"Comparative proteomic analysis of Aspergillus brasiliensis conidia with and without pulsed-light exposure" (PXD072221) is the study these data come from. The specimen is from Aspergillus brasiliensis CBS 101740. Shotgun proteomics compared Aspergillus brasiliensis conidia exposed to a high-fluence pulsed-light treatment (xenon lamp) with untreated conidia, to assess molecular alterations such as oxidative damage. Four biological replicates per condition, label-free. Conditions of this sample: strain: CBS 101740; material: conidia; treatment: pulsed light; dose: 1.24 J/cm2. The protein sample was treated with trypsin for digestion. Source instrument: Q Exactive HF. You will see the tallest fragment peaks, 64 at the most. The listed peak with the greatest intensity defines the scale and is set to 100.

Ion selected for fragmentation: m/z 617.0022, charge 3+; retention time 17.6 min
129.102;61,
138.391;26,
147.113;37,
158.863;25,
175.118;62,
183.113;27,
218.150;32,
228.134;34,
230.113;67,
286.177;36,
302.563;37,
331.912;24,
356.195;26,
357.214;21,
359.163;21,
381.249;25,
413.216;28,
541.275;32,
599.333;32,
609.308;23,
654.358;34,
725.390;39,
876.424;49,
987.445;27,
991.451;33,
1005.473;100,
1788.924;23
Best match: LNQVIKNENAAIGAHEK
Match probability: 90%
Also possible: n/a
Modifications: none
Elemental formula: C79H133N25O26
Theoretical neutral mass: 1847.9854 Da
Error: -0.3 ppm
Explained intensity: 30%
Cleavages seen: 7 of 16
Protein: Sphingolipid long chain base-responsive protein LSP1 (ASPBRDRAFT_25232, A0A1L9V0Y8)
Peak assignments:
ion	m/z
y1-H2O+	129.102
y1+	147.113
b2+	228.134
b3+	356.195
y3+	413.216
y5+	541.275
y6+	654.358
y7+	725.390